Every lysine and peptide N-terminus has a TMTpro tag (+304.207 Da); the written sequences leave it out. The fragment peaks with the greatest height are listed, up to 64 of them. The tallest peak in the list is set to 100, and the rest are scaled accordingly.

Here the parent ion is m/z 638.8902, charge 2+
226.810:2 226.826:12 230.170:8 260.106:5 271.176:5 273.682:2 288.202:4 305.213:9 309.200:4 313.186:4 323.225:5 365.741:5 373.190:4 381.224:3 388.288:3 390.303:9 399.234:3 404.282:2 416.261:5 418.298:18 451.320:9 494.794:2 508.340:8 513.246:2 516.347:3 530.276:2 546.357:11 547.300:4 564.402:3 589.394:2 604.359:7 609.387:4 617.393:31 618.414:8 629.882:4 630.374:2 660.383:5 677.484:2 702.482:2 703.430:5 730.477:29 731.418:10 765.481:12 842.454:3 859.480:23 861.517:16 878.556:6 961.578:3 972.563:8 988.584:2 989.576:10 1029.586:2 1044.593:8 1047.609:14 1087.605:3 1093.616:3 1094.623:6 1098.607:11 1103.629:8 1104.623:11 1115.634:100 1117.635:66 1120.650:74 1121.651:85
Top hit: LQALMQLR
Chance of being right: 99%
Mods: only the fixed ones | Precursor error: +0.1 ppm | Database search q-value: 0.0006 | Protein: Phosphatidate phosphatase APP1 catalytic domain-containing protein (Bd1034, Q6MP33) | Protein's organism: Bdellovibrio bacteriovorus | Precursor neutral mass: 1275.766 Da | Residues the ladder does not order: L7-R8
Annotation: y(2) at 288.202, y(3) at 416.261, y(4) at 547.300, y(5) at 660.383, y(6) at 731.418, y(7) at 859.480, b(1) at 418.298, b(2) at 546.357, b(3) at 617.393, b(4) at 730.477, b(5) at 861.517, b(6) at 989.576, y(2)-NH3 at 271.176, y(3)-NH3 at 399.234, y(4)-NH3 at 530.276, y(7)-NH3 at 842.454, a(1) at 390.303, a(3) at 589.394, a(4) at 702.482, a(6) at 961.578, p-H2O(2+) at 629.882, p-NH3(2+) at 630.374, internal QAL at 313.186, internal LMQ at 373.190, whole tag at 305.213

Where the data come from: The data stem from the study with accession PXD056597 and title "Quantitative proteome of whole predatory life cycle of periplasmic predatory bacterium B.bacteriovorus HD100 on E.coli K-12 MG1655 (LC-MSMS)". This one is from Bdellovibrio bacteriovorus HD100. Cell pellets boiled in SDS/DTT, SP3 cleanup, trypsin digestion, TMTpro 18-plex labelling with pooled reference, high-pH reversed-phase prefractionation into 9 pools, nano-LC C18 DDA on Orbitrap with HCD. Recorded for this sample: strain: HD100 and K-12 MG1655; material: cell pellet; genotype: wild type; medium: Ca/HEPES buffer. Digestion: trypsin. Spectrometer: Orbitrap Fusion Lumos.